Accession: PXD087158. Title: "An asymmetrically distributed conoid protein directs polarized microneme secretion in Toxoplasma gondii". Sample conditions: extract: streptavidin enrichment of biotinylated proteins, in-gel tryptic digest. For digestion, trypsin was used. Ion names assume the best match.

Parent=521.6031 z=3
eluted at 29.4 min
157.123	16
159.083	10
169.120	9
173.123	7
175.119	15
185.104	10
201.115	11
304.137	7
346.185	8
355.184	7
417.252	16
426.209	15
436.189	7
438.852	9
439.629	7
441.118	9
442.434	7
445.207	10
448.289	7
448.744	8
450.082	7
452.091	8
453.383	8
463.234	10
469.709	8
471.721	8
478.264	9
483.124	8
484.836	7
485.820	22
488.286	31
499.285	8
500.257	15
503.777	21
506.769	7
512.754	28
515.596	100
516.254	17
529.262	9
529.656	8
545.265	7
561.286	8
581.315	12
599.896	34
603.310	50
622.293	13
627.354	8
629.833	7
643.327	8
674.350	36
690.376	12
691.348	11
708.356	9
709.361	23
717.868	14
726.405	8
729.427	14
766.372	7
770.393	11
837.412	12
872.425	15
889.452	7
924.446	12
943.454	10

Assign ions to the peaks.
y1 +R (175.119), y3 +LE (417.252), y4 +A (488.286), y5 +D (603.310), y6 +A (674.350), y7 +Y (837.412), y8 +S (924.446), y13^2 (717.868), b8 (889.452), y11-18^2 (629.833), b4-17 (426.209), b7-17 (709.361), b7-17^2 (355.184), b8-17 (872.425), b9-17 (943.454), b10-18^2 (529.262), precursor-18^3 (515.596)

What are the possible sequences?
QSARPVSYADALER (99%)

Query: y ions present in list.
y1, y3, y4, y5, y6, y7, y8 and y13.

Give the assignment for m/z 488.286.
That's y4 at m/z 488.286, in other words the last 4 residues (ALER), charge 1+.

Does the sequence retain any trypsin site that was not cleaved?
Missed sites: 0.

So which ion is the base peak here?
Ion: precursor-18^3. m/z: 515.596. Corresponds to the whole peptide after loss of water.